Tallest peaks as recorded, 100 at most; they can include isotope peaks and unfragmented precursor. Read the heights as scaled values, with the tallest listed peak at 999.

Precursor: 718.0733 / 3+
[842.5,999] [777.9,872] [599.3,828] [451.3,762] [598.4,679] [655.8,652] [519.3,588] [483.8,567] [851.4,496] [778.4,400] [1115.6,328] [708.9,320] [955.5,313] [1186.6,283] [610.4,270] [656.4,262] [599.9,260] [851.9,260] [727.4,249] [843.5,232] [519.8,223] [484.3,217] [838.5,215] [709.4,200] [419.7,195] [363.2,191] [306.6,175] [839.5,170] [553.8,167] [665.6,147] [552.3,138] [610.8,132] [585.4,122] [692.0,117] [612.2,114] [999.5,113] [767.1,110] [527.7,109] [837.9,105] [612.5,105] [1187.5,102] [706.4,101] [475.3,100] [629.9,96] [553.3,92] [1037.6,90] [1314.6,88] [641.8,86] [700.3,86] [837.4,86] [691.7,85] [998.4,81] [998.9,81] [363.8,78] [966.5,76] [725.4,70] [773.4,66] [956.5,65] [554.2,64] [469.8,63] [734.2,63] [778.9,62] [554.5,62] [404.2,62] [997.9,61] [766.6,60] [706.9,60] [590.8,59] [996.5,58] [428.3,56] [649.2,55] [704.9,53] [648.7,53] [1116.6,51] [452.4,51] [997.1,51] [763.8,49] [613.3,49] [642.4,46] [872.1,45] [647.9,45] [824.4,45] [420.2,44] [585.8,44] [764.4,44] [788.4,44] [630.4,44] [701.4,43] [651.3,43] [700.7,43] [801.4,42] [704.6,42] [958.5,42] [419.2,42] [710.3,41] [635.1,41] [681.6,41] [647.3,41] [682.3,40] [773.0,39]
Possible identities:
1. [TMTpro]-VAHLLQAC[Carbamidomethyl]IDEFK[TMTpro] [0.99]
Modifications: a TMTpro tag on the N-terminus, carbamidomethylation on C8 and a TMTpro tag on K13; Monoisotopic mass: 2151.2007 Da; Precursor mass error: -1.2 ppm; Matched intensity: 59%; Species: Streptomyces formicae; Residues the ladder does not order: none
Matched peaks: 306.6 is b3++, 363.2 is b4++, 404.2 is b1, 419.7 is b5++, 451.3 is y1, 452.4 is y1 isotope, 475.3 is b2, 483.8 is b6++, 519.3 is b7++, 598.4 is y2, 599.3 is b8++, 655.8 is b9++, 709.4 is y3-H2O, 710.3 is y3-H2O isotope, 725.4 is b4, 727.4 is y3, 777.9 is b11++, 824.4 is y4-H2O, 838.5 is b5, 842.5 is y4, 843.5 is y4 isotope, 851.4 is b12++, 955.5 is y5, 956.5 is y5 isotope, 1037.6 is b7, 1115.6 is y6, 1116.6 is y6 isotope, 1186.6 is y7, 1187.5 is y7 isotope, 1314.6 is y8

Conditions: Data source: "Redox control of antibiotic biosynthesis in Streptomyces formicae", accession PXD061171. The analysed material came from Streptomyces formicae. Sample details: material: whole-cell biomass; medium: SFM agar; time: 5 days growth. The digesting enzyme was trypsin. The spectra come from Orbitrap Eclipse, and fragmentation was by CID. Fragment masses are of low resolution, good to about 0.5 m/z.